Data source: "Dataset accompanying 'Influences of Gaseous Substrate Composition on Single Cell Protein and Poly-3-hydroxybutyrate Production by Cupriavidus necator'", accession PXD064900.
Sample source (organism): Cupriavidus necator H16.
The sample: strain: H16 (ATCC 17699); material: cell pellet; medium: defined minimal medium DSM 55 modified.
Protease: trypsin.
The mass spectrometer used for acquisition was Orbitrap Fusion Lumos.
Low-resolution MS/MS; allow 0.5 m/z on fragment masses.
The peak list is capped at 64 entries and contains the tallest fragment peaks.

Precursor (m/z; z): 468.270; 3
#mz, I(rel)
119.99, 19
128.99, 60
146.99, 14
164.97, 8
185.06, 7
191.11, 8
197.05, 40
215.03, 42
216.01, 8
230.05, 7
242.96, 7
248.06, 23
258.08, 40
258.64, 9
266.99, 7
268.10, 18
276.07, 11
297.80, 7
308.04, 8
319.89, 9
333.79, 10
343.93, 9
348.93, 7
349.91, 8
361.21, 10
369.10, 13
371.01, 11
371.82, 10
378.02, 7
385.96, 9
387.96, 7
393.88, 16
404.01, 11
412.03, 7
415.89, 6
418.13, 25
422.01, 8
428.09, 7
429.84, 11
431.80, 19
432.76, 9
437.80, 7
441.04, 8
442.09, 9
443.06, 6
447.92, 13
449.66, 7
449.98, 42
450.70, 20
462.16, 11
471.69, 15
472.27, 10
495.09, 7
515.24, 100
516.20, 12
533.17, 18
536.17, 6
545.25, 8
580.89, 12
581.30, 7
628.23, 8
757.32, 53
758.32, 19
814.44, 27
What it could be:
  EIAFKGEIPGLTK - 99%
Mods: none | Formula: C65H107N15O19 | Calculated monoisotopic mass: 1401.7868 Da | Cleavages seen: 10 of 12 | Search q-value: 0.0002 | Protein: Small ribosomal subunit protein uS14 (rpsN, Q0K632) | Protein positions: 86-98 | Measured neutral mass: 1401.788 Da | Order not shown by the fragments: E1-I2, E7-I8
Fragment annotation: 146.99 -> y1 +K | 248.06 -> y2 +T | 361.21 -> y3 +L | 418.13 -> y4 +G | 515.24 -> y5 +P | 258.08 -> y5^2 | 757.32 -> y7 +EI | 814.44 -> y8 +G | 471.69 -> y9^2 +K | 545.25 -> y10^2 +F | 580.89 -> y11^2 +A | 242.96 -> b2 +EI | 128.99 -> y1-H2O | 230.05 -> y2-H2O | 536.17 -> y10-H2O^2 | 215.03 -> a2 | 119.99 -> immonium F | 516.20 -> y5 isotope | 758.32 -> y7 isotope